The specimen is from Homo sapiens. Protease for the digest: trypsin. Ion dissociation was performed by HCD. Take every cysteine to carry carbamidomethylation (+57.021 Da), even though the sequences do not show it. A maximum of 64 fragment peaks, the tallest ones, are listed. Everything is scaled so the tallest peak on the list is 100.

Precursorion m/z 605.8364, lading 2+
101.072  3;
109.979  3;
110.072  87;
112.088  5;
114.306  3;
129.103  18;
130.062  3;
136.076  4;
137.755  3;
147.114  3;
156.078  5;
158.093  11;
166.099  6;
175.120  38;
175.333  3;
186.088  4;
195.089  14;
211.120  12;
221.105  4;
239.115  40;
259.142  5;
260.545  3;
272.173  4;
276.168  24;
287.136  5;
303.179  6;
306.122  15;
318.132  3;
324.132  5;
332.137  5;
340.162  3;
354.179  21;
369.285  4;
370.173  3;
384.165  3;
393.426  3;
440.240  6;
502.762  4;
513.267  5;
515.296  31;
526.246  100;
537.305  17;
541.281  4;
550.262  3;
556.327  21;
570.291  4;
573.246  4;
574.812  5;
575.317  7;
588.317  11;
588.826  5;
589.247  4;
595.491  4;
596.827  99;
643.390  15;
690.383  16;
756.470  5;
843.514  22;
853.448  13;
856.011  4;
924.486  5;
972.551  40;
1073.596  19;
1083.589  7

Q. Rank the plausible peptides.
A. HTESLKPAATR [99%]

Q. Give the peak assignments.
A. precursor-18^2 (596.827); immonium H (110.072); b2 (239.115); y9 (972.551); y1 (175.120); y5 (515.296); y2 (276.168); y8 (843.514); y10 (1073.596); y10^2 (537.305); y6 (643.390); a2 (211.120); y1-17 (158.093); y2-17 (259.142); immonium R-17 (112.088); y7 (756.470); b2-18 (221.105); a3 (340.162); b5-18 (550.262); internal TES (318.132)

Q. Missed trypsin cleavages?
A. No missed sites.

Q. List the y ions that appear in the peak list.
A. y1, y2, y5, y6, y7, y8, y9 and y10.

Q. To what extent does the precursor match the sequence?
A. Against the calculated m/z of 605.8306, the error is +9.6 ppm.

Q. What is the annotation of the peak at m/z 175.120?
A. The peak at m/z 175.120 belongs to y1, i.e. the last residue (R), charge 1+.